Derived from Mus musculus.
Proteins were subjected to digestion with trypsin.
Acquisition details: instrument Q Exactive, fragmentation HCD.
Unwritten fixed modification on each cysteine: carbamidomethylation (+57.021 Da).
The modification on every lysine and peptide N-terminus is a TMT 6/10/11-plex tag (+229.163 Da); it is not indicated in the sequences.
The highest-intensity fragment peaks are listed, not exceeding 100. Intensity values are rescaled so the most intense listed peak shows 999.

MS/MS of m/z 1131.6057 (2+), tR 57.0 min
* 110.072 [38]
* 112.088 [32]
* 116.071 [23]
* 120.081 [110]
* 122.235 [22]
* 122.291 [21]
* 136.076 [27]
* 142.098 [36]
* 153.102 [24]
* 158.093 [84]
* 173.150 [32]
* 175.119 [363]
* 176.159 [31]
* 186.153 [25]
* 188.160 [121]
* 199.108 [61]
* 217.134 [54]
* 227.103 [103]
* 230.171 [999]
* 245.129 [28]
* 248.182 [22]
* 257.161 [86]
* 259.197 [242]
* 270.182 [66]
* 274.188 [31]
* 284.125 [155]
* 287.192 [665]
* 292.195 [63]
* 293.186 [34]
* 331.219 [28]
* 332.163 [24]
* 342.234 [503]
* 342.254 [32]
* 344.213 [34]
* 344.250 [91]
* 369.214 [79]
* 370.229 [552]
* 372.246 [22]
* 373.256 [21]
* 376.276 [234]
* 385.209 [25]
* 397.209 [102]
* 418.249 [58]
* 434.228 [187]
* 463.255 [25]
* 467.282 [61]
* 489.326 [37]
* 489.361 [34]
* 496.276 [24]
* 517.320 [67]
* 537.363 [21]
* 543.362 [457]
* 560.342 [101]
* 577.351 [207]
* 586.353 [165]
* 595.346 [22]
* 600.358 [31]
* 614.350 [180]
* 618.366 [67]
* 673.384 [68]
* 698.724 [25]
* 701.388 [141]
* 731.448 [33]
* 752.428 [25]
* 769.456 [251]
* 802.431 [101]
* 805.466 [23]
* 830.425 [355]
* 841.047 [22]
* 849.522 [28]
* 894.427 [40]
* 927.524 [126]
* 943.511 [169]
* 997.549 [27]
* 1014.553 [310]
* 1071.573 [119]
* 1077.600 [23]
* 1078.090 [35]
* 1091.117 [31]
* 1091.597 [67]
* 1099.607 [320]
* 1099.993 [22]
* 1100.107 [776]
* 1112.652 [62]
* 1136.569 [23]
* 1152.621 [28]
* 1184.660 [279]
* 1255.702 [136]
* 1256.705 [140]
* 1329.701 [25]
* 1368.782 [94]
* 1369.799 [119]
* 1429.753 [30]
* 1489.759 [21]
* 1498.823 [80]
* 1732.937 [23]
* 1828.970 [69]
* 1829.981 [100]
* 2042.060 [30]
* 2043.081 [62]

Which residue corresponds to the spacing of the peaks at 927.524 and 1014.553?
Spacing 87.029 -> serine (S), residue mass 87.032.

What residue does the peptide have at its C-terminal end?
R = arginine.

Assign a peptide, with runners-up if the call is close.
GM[Oxidation]PFSELAGLSGTPEGLVVR [99%]

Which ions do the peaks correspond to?
112.088 immonium R-NH3 | 120.081 immonium F | 158.093 y1-NH3 | 175.119 y1 | 230.171 cleaved tag | 257.161 y2-NH3 | 259.197 a1 | 270.182 int. GLV | 274.188 y2 | 284.125 int. PEG | 287.192 b1 | 332.163 int. PFS | 370.229 b2-CH4SO | 373.256 y3 | 397.209 int. PEGL | 434.228 b2 | 467.282 b3-CH4SO | 496.276 int. PEGLV | 543.362 y5 | 595.346 int. PEGLVV | 614.350 b4-CH4SO | 752.428 y7-NH3 | 769.456 y7 | 830.425 b6-CH4SO | 894.427 b6 | 927.524 y9 | 943.511 b7-CH4SO | 1014.553 y10 | 1071.573 b9-CH4SO | 1099.607 precursor-CH4SO^2+ | 1100.107 precursor-CH4SO^2+ M+1 | 1184.660 y12 | 1255.702 y13 | 1256.705 y13 M+1 | 1368.782 y14 | 1429.753 b13-CH4SO | 1828.970 y18 | 1829.981 y18 M+1

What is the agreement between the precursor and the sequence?
Computed m/z 1131.6037, giving +1.8 ppm error.

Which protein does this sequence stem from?
Superkiller complex protein 2 (Skic2, Q6NZR5), residues 1177 to 1196 (not unique: other genes encoding it, 1).

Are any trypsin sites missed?
No missed sites.